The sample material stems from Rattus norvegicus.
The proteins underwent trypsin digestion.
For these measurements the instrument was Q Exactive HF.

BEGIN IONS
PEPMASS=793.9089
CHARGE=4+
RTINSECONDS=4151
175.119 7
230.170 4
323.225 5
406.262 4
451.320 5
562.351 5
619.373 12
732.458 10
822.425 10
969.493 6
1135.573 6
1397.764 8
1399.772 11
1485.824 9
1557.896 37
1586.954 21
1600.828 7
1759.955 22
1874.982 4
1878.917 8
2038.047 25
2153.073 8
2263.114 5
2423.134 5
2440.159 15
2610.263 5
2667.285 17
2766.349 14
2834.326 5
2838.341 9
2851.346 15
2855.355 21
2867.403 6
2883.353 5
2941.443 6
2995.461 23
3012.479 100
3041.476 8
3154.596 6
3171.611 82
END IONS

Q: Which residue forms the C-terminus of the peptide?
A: Arginine, i.e. R.

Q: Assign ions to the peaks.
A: 175.119 [y1], 406.262 [b1], 562.351 [b3], 619.373 [b4], 732.458 [b5], 822.425 [y8], 969.493 [y9], 1135.573 [b8], 1557.896 [y11], 1759.955 [y13], 1874.982 [y14], 2038.047 [y15], 2153.073 [y16], 2263.114 [y17-H2O], 2423.134 [y18-H2O]

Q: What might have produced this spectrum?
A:
#1 [+304.2071]-TVGGIC[+57.0215]QDYDSDK[+304.2071]RFPAFGFGAR 0.99